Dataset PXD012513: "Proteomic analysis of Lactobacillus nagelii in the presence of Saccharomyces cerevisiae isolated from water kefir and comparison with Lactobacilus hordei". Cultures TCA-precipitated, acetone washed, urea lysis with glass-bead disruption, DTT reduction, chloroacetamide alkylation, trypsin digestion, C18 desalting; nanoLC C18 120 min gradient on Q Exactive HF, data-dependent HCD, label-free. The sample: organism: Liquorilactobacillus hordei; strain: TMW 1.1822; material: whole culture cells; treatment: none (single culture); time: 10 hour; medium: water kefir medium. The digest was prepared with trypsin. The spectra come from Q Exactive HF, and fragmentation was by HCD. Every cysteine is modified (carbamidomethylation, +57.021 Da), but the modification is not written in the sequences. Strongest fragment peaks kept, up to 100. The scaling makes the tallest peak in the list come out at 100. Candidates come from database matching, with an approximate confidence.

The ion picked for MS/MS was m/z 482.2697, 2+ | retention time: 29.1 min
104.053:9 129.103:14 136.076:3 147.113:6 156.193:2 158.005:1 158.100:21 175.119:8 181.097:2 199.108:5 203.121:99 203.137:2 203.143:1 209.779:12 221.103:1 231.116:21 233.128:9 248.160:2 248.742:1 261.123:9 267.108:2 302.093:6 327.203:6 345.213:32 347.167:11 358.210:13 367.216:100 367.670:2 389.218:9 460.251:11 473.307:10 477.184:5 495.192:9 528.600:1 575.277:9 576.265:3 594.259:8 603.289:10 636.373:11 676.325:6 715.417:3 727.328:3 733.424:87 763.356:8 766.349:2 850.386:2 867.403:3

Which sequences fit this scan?
MVPYKPTK
Match confidence: 99%
Close rivals: none

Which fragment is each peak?
104.053  immonium M
129.103  y_1-H2O
136.076  immonium Y
147.113  y_1
181.097  internal-PT-H2O
199.108  internal-PT
203.121  a_2
231.116  b_2
233.128  internal-PY-CO
248.160  y_2
261.123  internal-PY
327.203  y_3-H2O
345.213  y_3
358.210  y_6-H2O^2
367.216  y_6^2
389.218  internal-PYK
473.307  y_4
636.373  y_5
715.417  y_6-H2O
733.424  y_6
Further peaks fit a co-eluting peptide: EHGGNVSSTDLGDR, charge 3, m/z 481.89; its peaks: y_1 175.119, b_2 267.108, y_3 347.167, y_4 460.251, b_5 495.192, y_5 575.277, b_6 594.259, y_6 676.325, y_7 763.356, y_8 850.386